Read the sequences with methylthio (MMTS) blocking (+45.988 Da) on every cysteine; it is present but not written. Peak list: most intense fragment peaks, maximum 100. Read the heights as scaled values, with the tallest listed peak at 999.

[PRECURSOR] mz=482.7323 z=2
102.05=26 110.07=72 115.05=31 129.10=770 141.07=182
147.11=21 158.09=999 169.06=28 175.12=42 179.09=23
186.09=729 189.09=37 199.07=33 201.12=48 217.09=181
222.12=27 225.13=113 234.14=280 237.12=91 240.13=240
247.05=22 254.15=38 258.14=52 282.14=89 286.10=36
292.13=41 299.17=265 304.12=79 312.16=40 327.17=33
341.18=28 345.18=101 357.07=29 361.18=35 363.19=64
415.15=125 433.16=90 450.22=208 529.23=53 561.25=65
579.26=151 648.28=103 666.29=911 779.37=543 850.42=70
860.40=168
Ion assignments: 158.09 (a2) | 666.29 (y6) | 186.09 (b2) | 779.37 (y7) | 234.14 (y2) | 299.17 (b3) | 240.13 (int. EK-H2O) | 450.22 (y4) | 579.26 (y5) | 648.28 (y6-H2O) | 345.18 (y3-H2O) | 433.16 (int. SESE) | 282.14 (b3-NH3) | 304.12 (int. SES) | 850.42 (y8) | 561.25 (y5-H2O) | 363.19 (y3) | 258.14 (int. EK) | 201.12 (int. IS) | 286.10 (int. SES-H2O) | 169.06 (b2-NH3) | 102.05 (imm(E))
Best match: NAISESEKS, 99%
Mass error: -0.9 ppm | Share of listed intensity explained: 70% | Backbone bonds with an ion: 7 of 8 | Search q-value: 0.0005 | Protein match: Vitellogenin-like (AOXY_G13922, A0AAD8G1Q3) | Protein positions: 1462-1470 | Observed mass: 963.450 Da | Residues the ladder does not order: K8-S9

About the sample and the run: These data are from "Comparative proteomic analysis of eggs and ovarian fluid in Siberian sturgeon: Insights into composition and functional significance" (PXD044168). In terms of species, the sample is from Acipenser baerii. Digestion was done with trypsin. Recorded on Orbitrap Exploris 480.